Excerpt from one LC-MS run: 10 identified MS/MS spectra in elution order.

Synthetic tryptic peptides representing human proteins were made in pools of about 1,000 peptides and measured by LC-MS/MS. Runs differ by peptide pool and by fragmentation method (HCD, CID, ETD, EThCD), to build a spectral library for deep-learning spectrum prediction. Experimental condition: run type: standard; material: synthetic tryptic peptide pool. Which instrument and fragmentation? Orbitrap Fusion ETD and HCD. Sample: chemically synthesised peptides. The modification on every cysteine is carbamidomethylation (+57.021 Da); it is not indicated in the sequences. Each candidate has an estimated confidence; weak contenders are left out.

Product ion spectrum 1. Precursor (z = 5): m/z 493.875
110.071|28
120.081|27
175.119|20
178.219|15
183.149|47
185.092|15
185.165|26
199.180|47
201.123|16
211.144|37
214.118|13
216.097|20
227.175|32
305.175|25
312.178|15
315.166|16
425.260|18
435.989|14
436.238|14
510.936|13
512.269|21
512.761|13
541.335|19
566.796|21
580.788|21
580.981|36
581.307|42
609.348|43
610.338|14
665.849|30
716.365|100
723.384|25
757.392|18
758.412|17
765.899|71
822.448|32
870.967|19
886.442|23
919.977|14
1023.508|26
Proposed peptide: ILVNTPSPLVTGLHHYNPSIHR, probability 99%
Matched peaks: 716.365 = y12(2+); 765.899 = y13(2+); 199.180 = a2; 183.149 = PL-CO internal; 609.348 = y5; 581.307 = y15(3+)+i; 211.144 = PL internal; 580.981 = y15(3+); 822.448 = precursor(3+); 227.175 = b2; 665.849 = y11(2+); 110.071 = immonium H; 1023.508 = y8; 305.175 = y5(2+); 723.384 = y6; 886.442 = y7; 580.788 = y9(2+); 175.119 = y1; 216.097 = NT internal; 541.335 = b5; 870.967 = y15(2+); 425.260 = y3; 757.392 = y13-NH3(2+); 315.166 = VNT internal; 201.123 = VT internal; 312.178 = y2; 185.092 = PS internal; 510.936 = y13(3+); 214.118 = VN internal

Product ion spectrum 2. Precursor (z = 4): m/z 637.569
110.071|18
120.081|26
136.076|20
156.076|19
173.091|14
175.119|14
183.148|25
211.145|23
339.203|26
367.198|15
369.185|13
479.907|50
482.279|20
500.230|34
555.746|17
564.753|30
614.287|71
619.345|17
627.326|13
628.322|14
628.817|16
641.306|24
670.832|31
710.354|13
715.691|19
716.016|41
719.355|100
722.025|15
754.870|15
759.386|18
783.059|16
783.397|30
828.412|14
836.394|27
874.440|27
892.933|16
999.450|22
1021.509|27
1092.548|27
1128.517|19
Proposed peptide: EAAIQLHEFAPLVEYGCHGHLR, probability 99%
Matched peaks: 719.355 = y12(2+); 614.287 = y10(2+); 479.907 = y12(3+); 500.230 = y8(2+); 670.832 = y11(2+); 564.753 = y9(2+); 783.397 = y20(3+)+i; 1021.509 = b9-H2O; 1092.548 = b10-H2O; 874.440 = b8-H2O; 836.394 = y7; 120.081 = immonium F; 183.148 = PL-CO internal; 641.306 = y16(3+); 211.145 = PL internal; 999.450 = y8; 482.279 = y4; 136.076 = immonium Y; 1128.517 = y9; 759.386 = y19(3+); 110.071 = immonium H; 555.746 = y9-H2O(2+); 619.345 = y5; 892.933 = y15(2+); 783.059 = y20(3+); 754.870 = y13(2+); 367.198 = b4-H2O; 828.412 = y14(2+); 175.119 = y1; 173.091 = a2; 710.354 = y12-H2O(2+)

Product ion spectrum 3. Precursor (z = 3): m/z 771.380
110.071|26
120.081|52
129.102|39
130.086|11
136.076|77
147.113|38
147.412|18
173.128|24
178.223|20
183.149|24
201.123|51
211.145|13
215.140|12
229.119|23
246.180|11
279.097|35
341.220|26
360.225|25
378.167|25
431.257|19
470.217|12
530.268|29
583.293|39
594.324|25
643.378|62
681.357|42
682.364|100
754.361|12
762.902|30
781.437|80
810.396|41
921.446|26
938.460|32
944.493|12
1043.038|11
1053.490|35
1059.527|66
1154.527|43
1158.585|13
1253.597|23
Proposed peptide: GAHGFLVVYDVTDQESYANVK, probability 99%
Matched peaks: 682.364 = b7; 781.437 = b8; 136.076 = immonium Y; 1059.527 = b10; 120.081 = immonium F; 201.123 = VT internal; 1154.527 = y10; 681.357 = y6; 810.396 = y7; 129.102 = y1-H2O; 583.293 = b6; 147.113 = y1; 1053.490 = y9; 279.097 = YD internal; 938.460 = y8; 530.268 = b10(2+); 110.071 = immonium H; 921.446 = y8-NH3; 360.225 = y3; 594.324 = y5; 378.167 = VYD internal; 173.128 = VT-CO internal; 1253.597 = y11; 431.257 = y4; 1158.585 = b11; 944.493 = b9; 470.217 = b5; 246.180 = y2; 130.086 = y1-NH3

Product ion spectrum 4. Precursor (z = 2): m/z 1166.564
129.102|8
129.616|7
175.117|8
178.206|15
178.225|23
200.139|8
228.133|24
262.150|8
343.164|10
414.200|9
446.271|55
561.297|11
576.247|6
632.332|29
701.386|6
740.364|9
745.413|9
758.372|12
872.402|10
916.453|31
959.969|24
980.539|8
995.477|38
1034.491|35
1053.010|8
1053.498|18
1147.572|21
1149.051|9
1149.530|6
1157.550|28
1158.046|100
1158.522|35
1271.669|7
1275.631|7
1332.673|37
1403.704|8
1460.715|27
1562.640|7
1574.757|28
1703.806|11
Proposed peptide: NLDASKENGAGQICELADALSR, probability 99%
Matched peaks: 1158.046 = precursor-NH3(2+); 446.271 = y4; 995.477 = y19(2+); 1332.673 = y12; 1034.491 = y9; 916.453 = y17(2+); 632.332 = y6; 1574.757 = y15; 1157.550 = precursor-H2O(2+); 1460.715 = y14; 228.133 = b2; 959.969 = y18(2+); 1147.572 = y10; 1053.498 = y20(2+)+i; 758.372 = b7; 561.297 = y5; 1703.806 = y16; 872.402 = b8; 343.164 = b3; 740.364 = b7-H2O; 414.200 = b4; 745.413 = y7; 1053.010 = y20(2+); 200.139 = a2; 262.150 = y2; 175.117 = y1; 1403.704 = y13; 1275.631 = y11

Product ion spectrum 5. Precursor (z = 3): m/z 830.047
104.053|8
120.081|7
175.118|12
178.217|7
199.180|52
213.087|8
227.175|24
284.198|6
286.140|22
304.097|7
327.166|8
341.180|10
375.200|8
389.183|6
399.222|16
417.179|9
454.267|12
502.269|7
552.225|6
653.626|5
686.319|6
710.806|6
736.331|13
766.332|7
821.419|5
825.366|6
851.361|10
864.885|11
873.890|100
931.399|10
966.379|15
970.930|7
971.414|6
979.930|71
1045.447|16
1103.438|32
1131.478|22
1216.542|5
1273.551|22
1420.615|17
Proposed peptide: ILGDMPDPTQFGIHDDTMEAER, probability 99%
Matched peaks: 873.890 = y15(2+); 979.930 = y17(2+); 199.180 = a2; 1103.438 = y9; 227.175 = b2; 286.140 = LGD internal; 1273.551 = y11; 1131.478 = y20(2+); 1420.615 = y12; 1045.447 = y18(2+); 399.222 = b4; 966.379 = y8; 736.331 = y6; 175.118 = y1; 864.885 = y15-H2O(2+); 851.361 = y7; 931.399 = y16(2+); 417.179 = y7-H2O(2+); 104.053 = immonium M; 213.087 = PD internal; 375.200 = y3; 327.166 = PTQ internal; 766.332 = y13-NH3(2+); 120.081 = immonium F; 970.930 = y17-H2O(2+); 304.097 = GDM internal; 552.225 = y9(2+); 825.366 = y14(2+); 284.198 = b3; 971.414 = y17-NH3(2+); 710.806 = y12(2+); 686.319 = PDPTQF internal; 1216.542 = y10

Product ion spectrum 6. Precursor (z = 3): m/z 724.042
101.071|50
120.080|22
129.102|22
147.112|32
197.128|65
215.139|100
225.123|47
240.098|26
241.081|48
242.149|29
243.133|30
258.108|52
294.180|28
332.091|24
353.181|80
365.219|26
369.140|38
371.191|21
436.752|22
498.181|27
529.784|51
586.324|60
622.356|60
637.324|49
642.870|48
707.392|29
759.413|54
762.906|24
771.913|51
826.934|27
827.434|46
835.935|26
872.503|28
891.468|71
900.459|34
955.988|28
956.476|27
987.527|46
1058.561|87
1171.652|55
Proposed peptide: ELQEQEELLADLHGTVAFK, probability 99%
Matched peaks: 215.139 = a2; 1058.561 = y10; 353.181 = b3-H2O; 891.468 = y16-H2O(2+); 622.356 = y6; 586.324 = y11(2+); 1171.652 = y11; 759.413 = y7; 258.108 = QE internal; 771.913 = y14(2+); 529.784 = y10(2+); 101.071 = immonium Q; 642.870 = y12(2+); 225.123 = b2-H2O; 827.434 = y15-NH3(2+); 987.527 = y9; 900.459 = y16(2+); 147.112 = y1; 243.133 = b2; 707.392 = y13(2+); 242.149 = LQ internal; 955.988 = y17-NH3(2+); 872.503 = y8; 294.180 = y2; 826.934 = y15-H2O(2+); 956.476 = y17-NH3(2+)+i; 365.219 = y3; 240.098 = QE-H2O internal; 835.935 = y15(2+); 762.906 = y14-H2O(2+); 120.080 = immonium F; 129.102 = y1-H2O; 436.752 = y8(2+); 371.191 = b3

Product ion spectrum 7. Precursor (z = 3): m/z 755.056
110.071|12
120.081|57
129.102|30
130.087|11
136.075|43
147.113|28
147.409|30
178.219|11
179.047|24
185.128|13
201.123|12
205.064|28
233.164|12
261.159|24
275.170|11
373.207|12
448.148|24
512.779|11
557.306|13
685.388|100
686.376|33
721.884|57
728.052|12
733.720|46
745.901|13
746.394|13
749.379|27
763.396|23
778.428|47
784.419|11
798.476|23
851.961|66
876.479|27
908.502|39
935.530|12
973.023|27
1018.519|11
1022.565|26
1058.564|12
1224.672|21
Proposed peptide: M[Oxidation]GNELFLAFTTSHLPLAEQK, probability 99%
Matched peaks: 685.388 = y6; 851.961 = y15(2+); 120.081 = immonium F; 721.884 = y13(2+); 778.428 = y14(2+); 733.720 = precursor-CH4SO(3+); 908.502 = y16(2+); 129.102 = y1-H2O; 205.064 = b2; 147.113 = y1; 973.023 = y17(2+); 749.379 = precursor-NH3(3+); 1022.565 = y9; 448.148 = b4; 261.159 = LF internal; 798.476 = y7; 1224.672 = y11; 185.128 = LA internal; 1058.564 = y19(2+); 935.530 = y8; 233.164 = LF-CO internal; 110.071 = immonium H; 275.170 = y2; 130.087 = y1-NH3

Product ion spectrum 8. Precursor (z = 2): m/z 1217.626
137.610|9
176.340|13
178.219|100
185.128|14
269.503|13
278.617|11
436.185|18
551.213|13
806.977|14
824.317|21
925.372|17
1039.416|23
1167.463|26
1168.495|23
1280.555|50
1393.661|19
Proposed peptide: ALLSQSSLLQLLQNTCLDCEK, probability 90%
Matched peaks: 1280.555 = y10; 1167.463 = y9; 1039.416 = y8; 824.317 = y6; 1393.661 = y11; 436.185 = y3; 925.372 = y7; 185.128 = b2; 551.213 = y4

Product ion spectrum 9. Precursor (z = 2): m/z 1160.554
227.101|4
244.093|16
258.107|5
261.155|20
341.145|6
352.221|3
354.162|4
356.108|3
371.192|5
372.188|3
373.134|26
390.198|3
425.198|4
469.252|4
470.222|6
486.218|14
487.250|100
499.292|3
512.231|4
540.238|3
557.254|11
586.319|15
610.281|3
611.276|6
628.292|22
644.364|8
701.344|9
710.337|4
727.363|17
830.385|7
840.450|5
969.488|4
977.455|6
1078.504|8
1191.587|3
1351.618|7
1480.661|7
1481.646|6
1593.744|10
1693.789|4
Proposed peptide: DQELAAVLECLTFEDVPENK, probability 99%
Matched peaks: 487.250 = y4; 373.134 = b3; 628.292 = b6; 261.155 = y2; 727.363 = b7; 244.093 = b2; 586.319 = y5; 486.218 = b4; 557.254 = b5; 1593.744 = y13; 701.344 = y6; 1078.504 = y9; 1351.618 = y11; 830.385 = y7; 1480.661 = y12; 470.222 = y4-NH3; 341.145 = PEN internal; 1481.646 = y12+i; 977.455 = y8; 371.192 = QEL internal; 840.450 = b8; 258.107 = QE internal; 969.488 = b9; 227.101 = PE internal; 710.337 = b7-NH3; 372.188 = y3-H2O; 356.108 = b3-NH3; 610.281 = b6-H2O; 390.198 = y3; 1191.587 = y10

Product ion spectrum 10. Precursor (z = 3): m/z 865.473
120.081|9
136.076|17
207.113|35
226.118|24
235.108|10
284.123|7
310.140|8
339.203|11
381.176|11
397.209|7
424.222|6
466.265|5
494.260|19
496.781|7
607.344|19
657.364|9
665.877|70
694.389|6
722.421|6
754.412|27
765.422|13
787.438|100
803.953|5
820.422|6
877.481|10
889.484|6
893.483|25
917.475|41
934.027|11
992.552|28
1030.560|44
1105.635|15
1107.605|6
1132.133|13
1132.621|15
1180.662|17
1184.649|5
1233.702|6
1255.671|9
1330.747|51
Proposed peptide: SFPPDAILFYIPQIVQALRYDK, probability 99%
Matched peaks: 787.438 = y20(3+); 665.877 = y11(2+); 1330.747 = y11; 207.113 = a2; 992.552 = y8; 893.483 = y7; 226.118 = PQ internal; 494.260 = PPDAI internal; 607.344 = PPDAIL internal; 136.076 = immonium Y; 1180.662 = y20(2+); 1132.621 = y19(2+)+i; 1105.635 = y9; 765.422 = y6; 1132.133 = y19(2+); 339.203 = IPQ internal; 934.027 = y15(2+); 381.176 = PPDA internal; 235.108 = b2; 877.481 = y14(2+); 657.364 = y11-NH3(2+); 120.081 = immonium F; 310.140 = PPD internal; 284.123 = PDA internal; 496.781 = y8(2+); 397.209 = PDAI internal; 694.389 = y5; 424.222 = LFY internal; 722.421 = y12(2+); 1233.702 = y10; 803.953 = y13(2+)